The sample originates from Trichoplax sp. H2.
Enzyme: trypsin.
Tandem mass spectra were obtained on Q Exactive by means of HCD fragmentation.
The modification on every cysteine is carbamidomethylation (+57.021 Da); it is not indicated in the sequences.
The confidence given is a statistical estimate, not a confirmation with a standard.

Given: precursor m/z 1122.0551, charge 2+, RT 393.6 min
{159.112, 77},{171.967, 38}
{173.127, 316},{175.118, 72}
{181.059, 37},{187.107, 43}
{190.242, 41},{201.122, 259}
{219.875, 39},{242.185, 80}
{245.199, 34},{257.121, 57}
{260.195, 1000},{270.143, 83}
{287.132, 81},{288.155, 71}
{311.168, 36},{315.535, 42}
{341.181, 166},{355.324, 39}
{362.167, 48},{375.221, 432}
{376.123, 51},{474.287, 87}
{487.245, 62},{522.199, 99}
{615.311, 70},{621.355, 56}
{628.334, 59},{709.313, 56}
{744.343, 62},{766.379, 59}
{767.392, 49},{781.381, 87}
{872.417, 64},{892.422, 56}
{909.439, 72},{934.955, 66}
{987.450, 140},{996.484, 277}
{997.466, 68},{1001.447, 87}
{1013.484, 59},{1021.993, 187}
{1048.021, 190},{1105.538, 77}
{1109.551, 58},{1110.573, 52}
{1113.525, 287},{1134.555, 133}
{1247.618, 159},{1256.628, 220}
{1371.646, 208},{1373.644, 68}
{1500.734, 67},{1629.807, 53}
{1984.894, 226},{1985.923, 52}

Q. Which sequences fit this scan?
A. SISAQQEKDFLSQCFVDLK
P(correct): 0.99

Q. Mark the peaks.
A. 260.20 y2, 375.22 y3, 173.13 a2, 1113.53 precursor-NH3 2+, 996.48 y8, 201.12 b2, 1256.63 y10, 1371.65 y11, 1021.99 y17 2+, 341.18 b4-H2O, 1247.62 b11, 987.45 b9, 1134.56 b10, 522.20 internal CFVD, 474.29 y4, 781.38 y6, 270.14 b3-H2O, 287.13 internal SAQ, 242.19 y2-H2O, 909.44 y7, 288.16 b3, 615.31 b6, 934.96 b16 2+, 744.34 b7, 487.25 b5, 1013.48 y17-NH3 2+, 1109.55 y9, 257.12 internal QQ, 621.36 y5, 892.42 y7-NH3, 376.12 internal SQC, 362.17 internal FVD

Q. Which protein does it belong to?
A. ATP synthase subunit b (TRIADDRAFT_63741, B3RRP7, Trichoplax adhaerens), residues 222 to 240.